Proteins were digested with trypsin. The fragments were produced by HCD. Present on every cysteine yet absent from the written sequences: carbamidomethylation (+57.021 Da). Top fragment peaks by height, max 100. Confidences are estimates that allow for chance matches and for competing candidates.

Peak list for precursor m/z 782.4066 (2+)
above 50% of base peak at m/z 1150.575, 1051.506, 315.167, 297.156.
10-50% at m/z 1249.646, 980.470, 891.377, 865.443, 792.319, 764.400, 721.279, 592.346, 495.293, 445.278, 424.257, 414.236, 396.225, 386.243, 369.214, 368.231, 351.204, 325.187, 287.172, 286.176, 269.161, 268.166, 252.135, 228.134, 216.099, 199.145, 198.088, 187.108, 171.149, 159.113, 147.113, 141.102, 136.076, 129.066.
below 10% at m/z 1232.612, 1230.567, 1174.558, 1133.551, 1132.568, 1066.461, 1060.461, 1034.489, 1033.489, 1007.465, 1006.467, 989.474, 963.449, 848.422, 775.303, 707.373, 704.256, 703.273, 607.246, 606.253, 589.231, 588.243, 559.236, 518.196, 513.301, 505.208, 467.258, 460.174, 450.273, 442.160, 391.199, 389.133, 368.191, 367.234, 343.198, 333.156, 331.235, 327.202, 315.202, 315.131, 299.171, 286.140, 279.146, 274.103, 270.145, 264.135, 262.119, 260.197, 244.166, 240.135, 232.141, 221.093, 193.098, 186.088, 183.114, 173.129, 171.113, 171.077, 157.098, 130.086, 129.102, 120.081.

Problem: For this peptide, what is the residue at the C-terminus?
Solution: Lysine, i.e. K.

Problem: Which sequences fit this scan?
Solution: GASVVVADTGDFNAIK
Estimated confidence: confident

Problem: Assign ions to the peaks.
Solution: 147.113 -> y1, 260.197 -> y2, 331.235 -> y3, 445.278 -> y4, 592.346 -> y5, 707.373 -> y6, 764.400 -> y7, 865.443 -> y8, 980.470 -> y9, 1051.506 -> y10, 1150.575 -> y11, 1249.646 -> y12, 129.066 -> b2, 216.099 -> b3, 315.167 -> b4, 414.236 -> b5, 513.301 -> b6, 129.102 -> y1-18, 130.086 -> y1-17, 848.422 -> y8-17, 963.449 -> y9-17, 1033.489 -> y10-18, 1034.489 -> y10-17, 1132.568 -> y11-18, 1133.551 -> y11-17, 1232.612 -> y12-17, 198.088 -> b3-18, 297.156 -> b4-18, 396.225 -> b5-18, 495.293 -> b6-18, 287.172 -> a4, 386.243 -> a5, 159.113 -> int(SV-28), 171.113 -> int(VA), 171.149 -> int(VV-28), 186.088 -> int(NA), 187.108 -> int(SV), 199.145 -> int(VV), 262.119 -> int(FN), 268.166 -> int(SVV-18), 274.103 -> int(DTG), 286.140 -> int(VAD), 286.176 -> int(SVV), 299.171 -> int(NAI), 333.156 -> int(FNA), 389.133 -> int(DTGD), 120.081 -> imm(F)